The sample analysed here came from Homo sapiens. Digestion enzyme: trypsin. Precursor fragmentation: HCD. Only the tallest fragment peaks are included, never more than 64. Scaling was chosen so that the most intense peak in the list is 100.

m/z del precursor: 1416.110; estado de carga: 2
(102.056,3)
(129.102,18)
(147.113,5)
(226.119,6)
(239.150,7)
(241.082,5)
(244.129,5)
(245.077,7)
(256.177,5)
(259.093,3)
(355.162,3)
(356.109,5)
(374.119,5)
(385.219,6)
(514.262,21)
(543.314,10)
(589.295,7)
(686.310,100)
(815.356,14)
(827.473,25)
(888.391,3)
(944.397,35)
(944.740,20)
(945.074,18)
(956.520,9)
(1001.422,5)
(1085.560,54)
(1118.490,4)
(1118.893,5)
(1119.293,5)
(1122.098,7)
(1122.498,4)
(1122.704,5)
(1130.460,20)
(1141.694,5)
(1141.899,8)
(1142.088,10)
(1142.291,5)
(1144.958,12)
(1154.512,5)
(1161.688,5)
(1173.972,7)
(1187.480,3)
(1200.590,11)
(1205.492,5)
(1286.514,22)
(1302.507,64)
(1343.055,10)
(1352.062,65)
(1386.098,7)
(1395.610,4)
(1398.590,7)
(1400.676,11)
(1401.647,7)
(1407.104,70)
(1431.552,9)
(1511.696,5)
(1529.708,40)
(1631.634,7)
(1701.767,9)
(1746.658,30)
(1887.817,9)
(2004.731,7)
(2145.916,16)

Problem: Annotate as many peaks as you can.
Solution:
mz,ion
147.113,y1
543.314,y5
827.473,y7
956.520,y8
1085.560,y9
1200.590,y10
1400.676,y12
1529.708,y13
1701.767,y15
1887.817,y17
2145.916,y19
256.177,b2
385.219,b3
514.262,b4
686.310,b6
815.356,b7
944.397,b8
1001.422,b9
1130.460,b10
1187.480,b11
1302.507,b12
1431.552,b13
1631.634,b15
1746.658,b16
2004.731,b18
1144.958,b20++
1286.514,b23++
1343.055,b24++
129.102,y1-H2O
1511.696,y13-H2O
239.150,b2-NH3
1407.104,parent-H2O++
241.082,internal-EE-H2O
245.077,internal-DE
259.093,internal-EE
356.109,internal-DEE-H2O
374.119,internal-DEE
102.056,immonium E

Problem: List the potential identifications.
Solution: VREEGDEEGEGDEAEDEEQRGPELK
Conf.: 0.99